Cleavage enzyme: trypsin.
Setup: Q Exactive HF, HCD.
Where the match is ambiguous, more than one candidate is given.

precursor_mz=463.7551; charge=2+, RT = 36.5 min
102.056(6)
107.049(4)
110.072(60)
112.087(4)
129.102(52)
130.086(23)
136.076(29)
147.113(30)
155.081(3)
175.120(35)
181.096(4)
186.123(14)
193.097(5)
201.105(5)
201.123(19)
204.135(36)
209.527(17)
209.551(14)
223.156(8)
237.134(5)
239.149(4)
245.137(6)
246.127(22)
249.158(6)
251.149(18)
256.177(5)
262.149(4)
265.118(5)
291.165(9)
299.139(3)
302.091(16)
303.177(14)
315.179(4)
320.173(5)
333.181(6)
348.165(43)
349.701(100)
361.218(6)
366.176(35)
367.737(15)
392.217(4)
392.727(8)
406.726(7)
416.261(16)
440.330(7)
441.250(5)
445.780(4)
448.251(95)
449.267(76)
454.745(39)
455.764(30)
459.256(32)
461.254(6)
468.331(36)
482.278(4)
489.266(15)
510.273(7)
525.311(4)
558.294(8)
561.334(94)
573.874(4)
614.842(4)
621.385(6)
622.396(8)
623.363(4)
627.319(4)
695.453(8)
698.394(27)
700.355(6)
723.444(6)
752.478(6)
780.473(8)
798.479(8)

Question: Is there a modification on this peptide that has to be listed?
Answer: None.

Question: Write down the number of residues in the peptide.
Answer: It has 8 residues.

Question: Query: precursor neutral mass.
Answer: 925.496 Da, found by subtracting 1.00728 from the m/z and multiplying the difference by 2.

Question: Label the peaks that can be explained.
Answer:
mz,ion
175.120,y1+ +R
262.149,y2+ +S
361.218,y3+ +V
448.251,y4+ +S
561.334,y5+ +L
698.394,y6+ +H
349.701,y6++
366.176,b3+ +EVH
333.181,b6++ +LSV
348.165,b3-H2O+
461.254,b4-H2O+
102.056,a1+
201.123,a2+
454.745,precursor-H2O++
223.156,internal HL-CO
237.134,internal VH
251.149,internal HL
110.072,immonium H
112.087,immonium R-NH3

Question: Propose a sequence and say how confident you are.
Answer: EVHLSVSR
Certainty: 99%

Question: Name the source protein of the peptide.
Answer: Signal transduction histidine-protein kinase ArlS (BSQ49_07225, A0A3S6QUV7, Liquorilactobacillus hordei), residues 416 to 423.

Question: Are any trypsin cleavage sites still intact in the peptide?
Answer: None.

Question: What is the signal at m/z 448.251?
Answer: Assignment for m/z 448.251: y4+, i.e. the last 4 residues (SVSR), charge 1+.

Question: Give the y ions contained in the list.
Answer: y1, y2, y3, y4, y5 and y6.